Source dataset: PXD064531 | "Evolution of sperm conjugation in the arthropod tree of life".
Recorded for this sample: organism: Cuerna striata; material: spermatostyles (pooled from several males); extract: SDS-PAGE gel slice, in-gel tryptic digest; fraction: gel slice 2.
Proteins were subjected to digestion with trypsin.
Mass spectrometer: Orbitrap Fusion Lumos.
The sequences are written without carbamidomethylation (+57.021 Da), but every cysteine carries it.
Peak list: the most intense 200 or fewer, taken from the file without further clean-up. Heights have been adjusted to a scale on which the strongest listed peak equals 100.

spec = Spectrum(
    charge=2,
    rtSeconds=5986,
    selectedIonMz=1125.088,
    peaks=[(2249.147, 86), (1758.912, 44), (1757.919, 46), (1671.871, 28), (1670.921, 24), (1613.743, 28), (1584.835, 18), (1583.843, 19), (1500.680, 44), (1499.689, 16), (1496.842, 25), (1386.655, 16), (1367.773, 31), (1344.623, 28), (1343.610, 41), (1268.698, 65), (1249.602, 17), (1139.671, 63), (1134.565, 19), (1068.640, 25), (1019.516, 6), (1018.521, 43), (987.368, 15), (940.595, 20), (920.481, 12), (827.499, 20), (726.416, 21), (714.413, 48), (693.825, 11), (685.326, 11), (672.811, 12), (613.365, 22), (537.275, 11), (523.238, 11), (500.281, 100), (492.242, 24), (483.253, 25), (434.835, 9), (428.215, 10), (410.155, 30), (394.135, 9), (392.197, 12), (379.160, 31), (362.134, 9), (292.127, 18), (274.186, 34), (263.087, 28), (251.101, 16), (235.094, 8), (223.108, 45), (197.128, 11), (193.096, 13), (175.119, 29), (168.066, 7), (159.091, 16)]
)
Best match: SYQISSSEVEAQLITLPEVR
ID confidence: confident, 99%
PTMs: none; Formula: C98H161N25O35; Bonds covered: 16 of 19; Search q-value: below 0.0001
Peaks accounted for: 175.119 is y1, 274.186 is y2, 500.281 is y4, 613.365 is y5, 714.413 is y6, 827.499 is y7, 940.595 is y8, 1068.640 is y9, 1139.671 is y10, 1268.698 is y11, 1367.773 is y12, 1496.842 is y13, 1583.843 is y14, 1757.919 is y16, 251.101 is b2, 379.160 is b3, 492.242 is b4, 483.253 is y4-17, 362.134 is b3-17, 223.108 is a2, 2249.147 is p, 292.127 is internal-YQ, 428.215 is internal-VEAQ, 1584.835 is y14 iso1, 1758.912 is y16 iso1